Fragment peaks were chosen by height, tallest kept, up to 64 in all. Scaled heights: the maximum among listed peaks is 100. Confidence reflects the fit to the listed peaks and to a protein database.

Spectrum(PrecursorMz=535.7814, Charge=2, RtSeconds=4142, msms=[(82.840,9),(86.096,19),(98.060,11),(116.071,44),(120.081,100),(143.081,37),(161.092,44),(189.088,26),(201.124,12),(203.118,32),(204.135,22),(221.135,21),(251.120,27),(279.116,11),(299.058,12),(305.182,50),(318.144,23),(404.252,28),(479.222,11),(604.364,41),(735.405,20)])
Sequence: STFMSIVTGK
Probability: 99%
Formula: C47H79N11O15S; Error: +0.4 ppm; Intensity explained: 71%; Source protein: ABC transporter, ATP-binding protein (SPD_0671, A0A0H2ZN36); Organism: Streptococcus pneumoniae; Order not shown by the fragments: S1-T2, S5-I6, G9-K10
Annotated peaks:
mz,ion
204.135,y(2)
305.182,y(3)
404.252,y(4)
604.364,y(6)
735.405,y(7)
189.088,b(2)
318.144,b(3)-18
161.092,a(2)
201.124,SI internal
251.120,FM-28 internal
279.116,FM internal
86.096,L/I immonium
120.081,F immonium

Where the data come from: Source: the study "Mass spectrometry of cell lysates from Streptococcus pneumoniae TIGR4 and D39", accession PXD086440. The study covers Streptococcus pneumoniae TIGR4 and Streptococcus pneumoniae D39. The digest was prepared with trypsin. What were the spectra measured on? Q Exactive HF.